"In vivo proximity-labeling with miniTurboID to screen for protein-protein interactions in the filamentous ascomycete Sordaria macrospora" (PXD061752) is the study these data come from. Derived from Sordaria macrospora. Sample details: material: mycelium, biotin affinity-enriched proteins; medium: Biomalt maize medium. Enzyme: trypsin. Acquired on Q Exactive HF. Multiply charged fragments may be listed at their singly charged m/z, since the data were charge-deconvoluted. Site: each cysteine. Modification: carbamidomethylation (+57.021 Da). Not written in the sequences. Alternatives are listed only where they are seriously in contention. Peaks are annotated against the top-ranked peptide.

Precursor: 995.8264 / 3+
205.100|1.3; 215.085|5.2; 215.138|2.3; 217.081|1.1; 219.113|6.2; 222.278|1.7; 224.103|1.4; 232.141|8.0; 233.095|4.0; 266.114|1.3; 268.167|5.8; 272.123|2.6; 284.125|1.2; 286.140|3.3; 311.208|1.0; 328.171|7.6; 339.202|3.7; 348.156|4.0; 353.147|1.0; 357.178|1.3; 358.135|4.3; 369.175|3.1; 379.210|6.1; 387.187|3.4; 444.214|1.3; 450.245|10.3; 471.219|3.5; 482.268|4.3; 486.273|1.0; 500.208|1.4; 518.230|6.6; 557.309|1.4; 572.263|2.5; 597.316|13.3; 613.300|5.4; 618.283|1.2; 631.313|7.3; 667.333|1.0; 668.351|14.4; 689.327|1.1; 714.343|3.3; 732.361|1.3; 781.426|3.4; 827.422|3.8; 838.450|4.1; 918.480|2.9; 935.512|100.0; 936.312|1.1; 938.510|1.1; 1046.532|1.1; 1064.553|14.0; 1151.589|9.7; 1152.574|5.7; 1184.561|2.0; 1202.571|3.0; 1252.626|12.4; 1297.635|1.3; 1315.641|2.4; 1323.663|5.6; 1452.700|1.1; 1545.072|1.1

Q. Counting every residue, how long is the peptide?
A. It contains 28 residues.

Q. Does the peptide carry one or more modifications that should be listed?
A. No, there is none to report.

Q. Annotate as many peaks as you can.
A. y2 +GR (232.141), y3 +F (379.210), y4 +A (450.245), y5 +F (597.316), y6 +A (668.351), y7 +L (781.426), y8 +G (838.450), y9 +P (935.512), y10 +E (1064.553), y11 +S (1151.589), y12 +T (1252.626), y13 +A (1323.663), y14 +E (1452.700), b2 +MT (233.095), b5 +IGD (518.230), b6 +I (631.313), b7 +T (732.361), b11 (1202.571), b12 +L (1315.641), y9-NH3 (918.480), y10-H2O (1046.532), b2-H2O (215.085), b3-H2O (328.171), b5-H2O (500.208), b6-H2O (613.300), b7-H2O (714.343), b8-H2O (827.422), b11-H2O (1184.561), b12-H2O (1297.635), a2 (205.100), TI internal (215.138), SE internal (217.081), FA internal (219.113), EPG-H2O internal (266.114), PGL internal (268.167), AEA internal (272.123), EPG internal (284.125), IGD internal (286.140), PGLA internal (339.202), FAE internal (348.156), DQL internal (357.178), NDQ internal (358.135), TIGD internal (387.187), INDQ internal (471.219), PGLAF internal (486.273), PGLAFA internal (557.309)

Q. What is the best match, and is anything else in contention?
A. MTIGDITINDQLFAEATSEPGLAFAFGR [confident]

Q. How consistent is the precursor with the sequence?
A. Calculated m/z 995.8269 implies an error of -0.5 ppm.

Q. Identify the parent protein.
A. Peptidase A1 domain-containing protein (SMACR_03712, A0A8S8ZYK3), residues 160 to 187.

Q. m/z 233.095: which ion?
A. m/z 233.095 is assigned as b2, that is, the first 2 residues (MT), charge 1+.

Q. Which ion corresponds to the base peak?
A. Identity of m/z 935.512: y9 - the last 9 residues (PGLAFAFGR), charge 1+.